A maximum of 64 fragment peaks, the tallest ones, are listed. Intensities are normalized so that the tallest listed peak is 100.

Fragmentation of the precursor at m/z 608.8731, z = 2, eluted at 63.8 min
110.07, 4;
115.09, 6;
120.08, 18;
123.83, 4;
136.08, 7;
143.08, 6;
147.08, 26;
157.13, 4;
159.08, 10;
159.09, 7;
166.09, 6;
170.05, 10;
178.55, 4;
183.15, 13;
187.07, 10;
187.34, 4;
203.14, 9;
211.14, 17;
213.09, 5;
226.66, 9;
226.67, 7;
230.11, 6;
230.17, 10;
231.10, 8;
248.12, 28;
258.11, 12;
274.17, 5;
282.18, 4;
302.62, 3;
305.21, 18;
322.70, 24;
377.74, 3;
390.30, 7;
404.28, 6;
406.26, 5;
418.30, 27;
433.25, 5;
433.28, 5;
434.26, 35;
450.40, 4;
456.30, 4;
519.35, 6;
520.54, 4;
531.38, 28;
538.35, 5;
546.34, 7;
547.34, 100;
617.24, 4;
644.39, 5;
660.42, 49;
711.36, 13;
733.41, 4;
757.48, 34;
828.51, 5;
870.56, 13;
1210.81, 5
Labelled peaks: 147.08 -> y1, 230.11 -> y2-H2O, 231.10 -> y2-NH3, 248.12 -> y2, 305.21 -> cleaved tag, 390.30 -> a1, 418.30 -> b1, 531.38 -> b2, 660.42 -> b3, 757.48 -> b4, 870.56 -> b5
Top candidate: (+304.21)-LLEPLVTQ (0.99)
Cleavages seen: 7 of 7
Observed mass: 1215.732 Da
Peptide ends: one end was not made by the enzyme
Residues whose order the peaks leave open: none

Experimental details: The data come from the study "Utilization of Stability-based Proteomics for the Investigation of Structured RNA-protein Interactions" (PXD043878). The sample material stems from Homo sapiens. Recorded for this sample: strain: LNCaP; material: nuclear lysate. The proteins had been digested by trypsin. Peptides were fragmented with HCD and the spectra were recorded on Orbitrap Exploris 480.